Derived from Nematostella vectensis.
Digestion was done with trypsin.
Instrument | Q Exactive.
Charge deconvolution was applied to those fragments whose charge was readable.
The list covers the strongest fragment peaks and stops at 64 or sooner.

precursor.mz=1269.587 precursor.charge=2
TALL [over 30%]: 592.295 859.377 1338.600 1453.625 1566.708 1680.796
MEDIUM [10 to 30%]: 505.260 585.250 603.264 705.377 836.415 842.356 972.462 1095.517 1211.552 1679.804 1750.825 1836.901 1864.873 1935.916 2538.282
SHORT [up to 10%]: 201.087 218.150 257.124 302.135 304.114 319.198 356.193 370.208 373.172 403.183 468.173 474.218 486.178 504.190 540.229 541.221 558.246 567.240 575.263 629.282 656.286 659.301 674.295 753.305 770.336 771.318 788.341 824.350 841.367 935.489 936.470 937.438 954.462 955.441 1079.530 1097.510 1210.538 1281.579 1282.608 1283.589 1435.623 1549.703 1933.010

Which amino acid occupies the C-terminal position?
That is lysine (K).

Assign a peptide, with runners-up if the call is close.
1. AETSDVANAILDGADC(cam)VMLSGETAK [very strong]

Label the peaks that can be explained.
b2: 201.087
y2: 218.150
int(ANA): 257.124
b3: 302.135
int(TSD): 304.114
y3: 319.198
int(VANA): 356.193
int(ANAI): 370.208
int(SDVA): 373.172
int(TSDV): 403.183
b5-H2O: 486.178
b5: 504.190
y5: 505.260
y6-NH3: 575.263
b6-H2O: 585.250
y6: 592.295
b6: 603.264
b7-H2O: 656.286
b7: 674.295
y7: 705.377
b8-H2O: 770.336
b8-NH3: 771.318
b8: 788.341
y8: 836.415
b9-H2O: 841.367
b9-NH3: 842.356
b9: 859.377
y9: 935.489
b10-H2O: 954.462
b10-NH3: 955.441
b10: 972.462
y10: 1095.517
y11: 1210.538
y12: 1281.579
y13: 1338.600
y14-H2O: 1435.623
y14: 1453.625
y15-NH3: 1549.703
y15: 1566.708
y16: 1679.804
y17: 1750.825
y18: 1864.873
y19: 1935.916

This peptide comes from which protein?
Pyruvate kinase (NEMVEDRAFT_v1g157664, A7RER9), residues 338 to 362.

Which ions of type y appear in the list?
y2, y3, y5, y6, y7, y8, y9, y10, y11, y12, y13, y14, y15, y16, y17, y18 and y19.

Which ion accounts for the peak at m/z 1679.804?
The identity of the m/z 1679.804 peak is y16: the last 16 residues (ILDGADCVMLSGETAK), charge 1+.